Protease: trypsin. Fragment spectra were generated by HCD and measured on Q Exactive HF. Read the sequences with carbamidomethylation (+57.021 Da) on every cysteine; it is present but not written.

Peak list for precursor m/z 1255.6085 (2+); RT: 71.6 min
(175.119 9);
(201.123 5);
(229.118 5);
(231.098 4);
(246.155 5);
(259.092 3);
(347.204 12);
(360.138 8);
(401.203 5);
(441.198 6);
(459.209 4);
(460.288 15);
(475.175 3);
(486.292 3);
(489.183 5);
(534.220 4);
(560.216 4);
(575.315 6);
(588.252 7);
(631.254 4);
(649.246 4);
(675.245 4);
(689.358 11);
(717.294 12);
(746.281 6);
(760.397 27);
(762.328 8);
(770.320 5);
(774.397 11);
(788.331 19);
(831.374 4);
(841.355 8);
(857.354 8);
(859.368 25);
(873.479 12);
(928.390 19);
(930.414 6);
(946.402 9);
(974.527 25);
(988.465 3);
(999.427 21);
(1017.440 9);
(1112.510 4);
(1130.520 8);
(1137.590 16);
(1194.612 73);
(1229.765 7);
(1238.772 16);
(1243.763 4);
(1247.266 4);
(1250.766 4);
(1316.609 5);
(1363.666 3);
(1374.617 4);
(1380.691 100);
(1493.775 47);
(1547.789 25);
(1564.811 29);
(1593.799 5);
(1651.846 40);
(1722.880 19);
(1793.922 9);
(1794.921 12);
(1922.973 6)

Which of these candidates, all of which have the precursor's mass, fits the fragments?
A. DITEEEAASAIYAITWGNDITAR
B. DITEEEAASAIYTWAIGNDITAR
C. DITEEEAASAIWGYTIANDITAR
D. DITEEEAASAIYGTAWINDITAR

Answer: C (DITEEEAASAIWGYTIANDITAR). b and y ions matched to peaks: 22 for A, 22 for B, 28 for C and 22 for D.

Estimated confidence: 99%
Peak assignments:
y1	175.119
y2	246.155
y3	347.204
y4	460.288
y5	575.315
y6	689.358
y7	760.397
y8	873.479
y9	974.527
y10	1137.590
y11	1194.612
y12	1380.691
y13	1493.775
y14	1564.811
y15	1651.846
y16	1722.880
y17	1793.922
y18	1922.973
b2	229.118
b4	459.209
b5	588.252
b6	717.294
b7	788.331
b8	859.368
b9	946.402
b10	1017.440
b11	1130.520
b12	1316.609
y12-NH3	1363.666
y14-NH3	1547.789
y14-NH3++	774.397
b4-H2O	441.198
b7-H2O	770.320
b8-H2O	841.355
b9-H2O	928.390
b10-H2O	999.427
b11-H2O	1112.510
a2	201.123
a8	831.374
TE internal	231.098
EE internal	259.092
TEE internal	360.138
DITA internal	401.203
TEEE internal	489.183
y17 13C	1794.921